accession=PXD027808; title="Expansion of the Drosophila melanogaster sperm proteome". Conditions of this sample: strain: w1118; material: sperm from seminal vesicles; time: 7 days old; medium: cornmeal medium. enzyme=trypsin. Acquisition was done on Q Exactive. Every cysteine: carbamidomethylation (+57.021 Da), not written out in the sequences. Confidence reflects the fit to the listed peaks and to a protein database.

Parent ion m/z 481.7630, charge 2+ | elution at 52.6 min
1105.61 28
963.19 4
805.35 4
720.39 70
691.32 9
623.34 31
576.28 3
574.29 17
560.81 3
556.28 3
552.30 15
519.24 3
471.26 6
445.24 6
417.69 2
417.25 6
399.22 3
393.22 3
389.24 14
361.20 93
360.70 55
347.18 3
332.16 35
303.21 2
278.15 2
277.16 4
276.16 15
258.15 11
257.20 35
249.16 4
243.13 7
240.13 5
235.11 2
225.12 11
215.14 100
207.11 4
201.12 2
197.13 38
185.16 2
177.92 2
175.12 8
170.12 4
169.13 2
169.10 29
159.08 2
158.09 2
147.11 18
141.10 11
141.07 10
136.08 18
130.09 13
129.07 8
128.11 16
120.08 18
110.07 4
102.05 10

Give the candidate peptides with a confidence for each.
#1 ELPAYLEK	firm

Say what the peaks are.
102.05 is a1 | 130.09 is y1-NH3 | 136.08 is imm Y | 141.10 is int PA-CO | 147.11 is y1 | 169.10 is int PA | 207.11 is int AY-CO | 215.14 is a2 | 225.12 is b2-H2O | 235.11 is int AY | 243.13 is b2 | 249.16 is int YL-CO | 258.15 is y2-H2O | 276.16 is y2 | 277.16 is int YL | 332.16 is int PAY | 360.70 is y6^2 | 389.24 is y3 | 445.24 is int LPAY | 552.30 is y4 | 574.29 is b5 | 623.34 is y5 | 720.39 is y6

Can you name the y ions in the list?
y1, y2, y3, y4, y5 and y6.